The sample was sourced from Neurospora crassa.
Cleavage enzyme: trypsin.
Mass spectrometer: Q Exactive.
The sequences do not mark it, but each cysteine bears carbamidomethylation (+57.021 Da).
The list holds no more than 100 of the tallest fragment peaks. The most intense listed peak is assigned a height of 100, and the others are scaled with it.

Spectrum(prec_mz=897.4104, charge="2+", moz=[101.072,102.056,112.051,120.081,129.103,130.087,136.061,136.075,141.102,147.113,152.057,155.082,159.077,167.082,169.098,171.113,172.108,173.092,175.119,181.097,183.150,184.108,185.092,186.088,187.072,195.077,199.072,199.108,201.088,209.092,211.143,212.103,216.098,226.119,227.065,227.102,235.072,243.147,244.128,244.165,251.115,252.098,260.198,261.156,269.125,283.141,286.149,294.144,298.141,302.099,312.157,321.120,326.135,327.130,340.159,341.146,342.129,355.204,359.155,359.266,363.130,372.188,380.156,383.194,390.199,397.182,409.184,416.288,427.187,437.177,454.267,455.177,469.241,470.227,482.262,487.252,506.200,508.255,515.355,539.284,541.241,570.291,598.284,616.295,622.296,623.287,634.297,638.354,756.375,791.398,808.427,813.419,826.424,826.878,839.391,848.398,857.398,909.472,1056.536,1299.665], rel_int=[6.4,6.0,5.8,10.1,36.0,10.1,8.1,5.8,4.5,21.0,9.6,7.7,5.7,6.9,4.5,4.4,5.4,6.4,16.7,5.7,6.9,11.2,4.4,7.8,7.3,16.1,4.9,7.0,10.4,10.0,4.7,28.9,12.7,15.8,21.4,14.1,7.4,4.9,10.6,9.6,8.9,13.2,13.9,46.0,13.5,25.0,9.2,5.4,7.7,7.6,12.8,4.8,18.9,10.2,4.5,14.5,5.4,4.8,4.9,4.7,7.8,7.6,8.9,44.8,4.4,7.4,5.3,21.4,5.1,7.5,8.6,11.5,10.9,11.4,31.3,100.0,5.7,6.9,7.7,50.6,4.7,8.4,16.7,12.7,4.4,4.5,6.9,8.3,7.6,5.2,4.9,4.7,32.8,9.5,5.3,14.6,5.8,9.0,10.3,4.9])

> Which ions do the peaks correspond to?
147.113 -> y1 +K, 261.156 -> y2 +N, 390.199 -> y3 +E, 487.252 -> y4 +P, 616.295 -> y5 +E, 826.424 -> y7 +PI, 212.103 -> b2 +NP, 269.125 -> b3 +G, 397.182 -> b4 +Q, 541.241 -> b6 +GS, 129.103 -> y1-H2O, 130.087 -> y1-NH3, 243.147 -> y2-H2O, 244.128 -> y2-NH3, 372.188 -> y3-H2O, 469.241 -> y4-H2O, 470.227 -> y4-NH3, 598.284 -> y5-H2O, 808.427 -> y7-H2O, 909.472 -> y8-H3PO4, 1056.536 -> y9-H3PO4, 1299.665 -> y12-H3PO4, 791.398 -> y15-H3PO4++, 195.077 -> b2-NH3, 251.115 -> b3-H2O, 252.098 -> b3-NH3, 380.156 -> b4-NH3, 437.177 -> b5-NH3, 622.296 -> b7-H2O, 184.108 -> a2, 283.141 -> int. PGQ, 341.146 -> int. PEN, 101.072 -> immonium Q, 102.056 -> immonium E, 120.081 -> immonium F

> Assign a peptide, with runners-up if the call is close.
NPGQGSVFT(ph)PIEPENK [0.99]

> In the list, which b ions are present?
b2, b3, b4 and b6.